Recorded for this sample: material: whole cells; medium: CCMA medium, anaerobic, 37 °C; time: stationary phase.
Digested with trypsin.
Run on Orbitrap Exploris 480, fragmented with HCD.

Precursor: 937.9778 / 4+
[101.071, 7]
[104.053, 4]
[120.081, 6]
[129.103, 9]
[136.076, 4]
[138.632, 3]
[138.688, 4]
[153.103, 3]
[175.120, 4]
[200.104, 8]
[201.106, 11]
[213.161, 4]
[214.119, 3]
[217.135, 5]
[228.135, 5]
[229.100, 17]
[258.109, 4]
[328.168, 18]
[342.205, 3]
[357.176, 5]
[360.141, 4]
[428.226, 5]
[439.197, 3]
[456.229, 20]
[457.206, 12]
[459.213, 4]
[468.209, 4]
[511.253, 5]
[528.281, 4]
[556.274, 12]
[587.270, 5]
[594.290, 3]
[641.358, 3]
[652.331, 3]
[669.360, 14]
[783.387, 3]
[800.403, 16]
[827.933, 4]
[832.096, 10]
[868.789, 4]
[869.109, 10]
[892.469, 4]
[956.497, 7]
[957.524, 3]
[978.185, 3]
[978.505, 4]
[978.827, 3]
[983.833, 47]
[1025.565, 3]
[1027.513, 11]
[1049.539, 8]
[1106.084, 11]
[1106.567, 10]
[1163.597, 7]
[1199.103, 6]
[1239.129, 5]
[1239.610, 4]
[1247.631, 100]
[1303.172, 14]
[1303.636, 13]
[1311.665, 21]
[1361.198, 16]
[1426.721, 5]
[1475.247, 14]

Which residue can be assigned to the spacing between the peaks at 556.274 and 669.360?
The peaks are 113.086 apart, matching leucine or isoleucine (L/I) with residue mass 113.084.

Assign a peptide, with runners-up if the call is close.
1. AGAQEVLMPMVQPADLWQETGRWEFYGKELLR, 0.99

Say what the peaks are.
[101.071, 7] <a2>
[104.053, 4] <imm. M>
[120.081, 6] <imm. F>
[129.103, 9] <n/a>
[136.076, 4] <imm. Y>
[138.632, 3] <n/a>
[138.688, 4] <n/a>
[153.103, 3] <n/a>
[175.120, 4] <y1>
[200.104, 8] <b3>
[201.106, 11] <internal-MP-28>
[213.161, 4] <internal-VL>
[214.119, 3] <n/a>
[217.135, 5] <n/a>
[228.135, 5] <internal-VQ>
[229.100, 17] <internal-MP>
[258.109, 4] <internal-QE>
[328.168, 18] <internal-PMV>
[342.205, 3] <internal-EVL>
[357.176, 5] <internal-QEV>
[360.141, 4] <internal-MPM>
[428.226, 5] <n/a>
[439.197, 3] <b5-18>
[456.229, 20] <internal-PMVQ>
[457.206, 12] <b5>
[459.213, 4] <internal-MPMV>
[468.209, 4] <n/a>
[511.253, 5] <n/a>
[528.281, 4] <a6>
[556.274, 12] <b6>
[587.270, 5] <n/a>
[594.290, 3] <n/a>
[641.358, 3] <n/a>
[652.331, 3] <b7-17>
[669.360, 14] <b7>
[783.387, 3] <n/a>
[800.403, 16] <b8>
[827.933, 4] <y13^2>
[832.096, 10] <y20^3>
[868.789, 4] <n/a>
[869.109, 10] <n/a>
[892.469, 4] <y14^2>
[956.497, 7] <y15^2>
[957.524, 3] <n/a>
[978.185, 3] <n/a>
[978.505, 4] <n/a>
[978.827, 3] <n/a>
[983.833, 47] <y24^3>
[1025.565, 3] <n/a>
[1027.513, 11] <y25^3>
[1049.539, 8] <y16^2>
[1106.084, 11] <y17^2>
[1106.567, 10] <n/a>
[1163.597, 7] <y18^2>
[1199.103, 6] <y19^2>
[1239.129, 5] <y20-17^2>
[1239.610, 4] <n/a>
[1247.631, 100] <y20^2>
[1303.172, 14] <n/a>
[1303.636, 13] <n/a>
[1311.665, 21] <y21^2>
[1361.198, 16] <y22^2>
[1426.721, 5] <y23^2>
[1475.247, 14] <y24^2>

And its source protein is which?
Proline--tRNA ligase (proS, Q72CD8, Nitratidesulfovibrio vulgaris), residues 64 to 95.